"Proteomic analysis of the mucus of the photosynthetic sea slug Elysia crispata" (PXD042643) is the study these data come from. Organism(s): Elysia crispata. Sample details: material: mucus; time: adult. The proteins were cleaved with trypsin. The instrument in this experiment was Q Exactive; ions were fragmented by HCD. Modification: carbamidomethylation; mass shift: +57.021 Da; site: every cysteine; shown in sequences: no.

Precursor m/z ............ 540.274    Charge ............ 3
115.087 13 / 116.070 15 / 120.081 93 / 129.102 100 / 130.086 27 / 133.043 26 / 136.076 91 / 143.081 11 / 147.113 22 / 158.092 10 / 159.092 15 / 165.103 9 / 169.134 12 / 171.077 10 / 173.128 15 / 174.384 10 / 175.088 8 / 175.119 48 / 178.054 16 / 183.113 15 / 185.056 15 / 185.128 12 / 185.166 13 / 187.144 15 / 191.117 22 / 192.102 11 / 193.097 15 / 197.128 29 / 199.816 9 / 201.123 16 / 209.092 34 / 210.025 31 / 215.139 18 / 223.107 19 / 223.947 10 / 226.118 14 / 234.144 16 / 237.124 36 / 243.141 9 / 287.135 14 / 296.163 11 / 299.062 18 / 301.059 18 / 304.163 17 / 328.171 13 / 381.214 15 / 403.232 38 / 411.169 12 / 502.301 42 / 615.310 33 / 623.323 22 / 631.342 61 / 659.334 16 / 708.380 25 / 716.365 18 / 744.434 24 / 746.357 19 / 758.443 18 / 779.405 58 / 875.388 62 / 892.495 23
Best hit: IRSEEMEIEVVER (0.99)
Modifications: none
Molecular formula: C67H115N19O25S
Share of listed intensity explained: 25%
Backbone bonds with an ion: 8 of 12
Source protein: Band 7 domain-containing protein (RRG08_007724, A0AAE0YJH9)
Protein positions: 252-264
Species: Elysia crispata
Measured neutral mass: 1617.800 Da
Peak assignments: 875.388 -> b7 | 631.342 -> y5 | 175.119 -> y1 | 502.301 -> y4 | 403.232 -> y3 | 615.310 -> b5 | 744.434 -> y6 | 746.357 -> b6 | 304.163 -> y2 | 287.135 -> y2-NH3 | 158.092 -> y1-NH3 | 243.141 -> y4-NH3^2+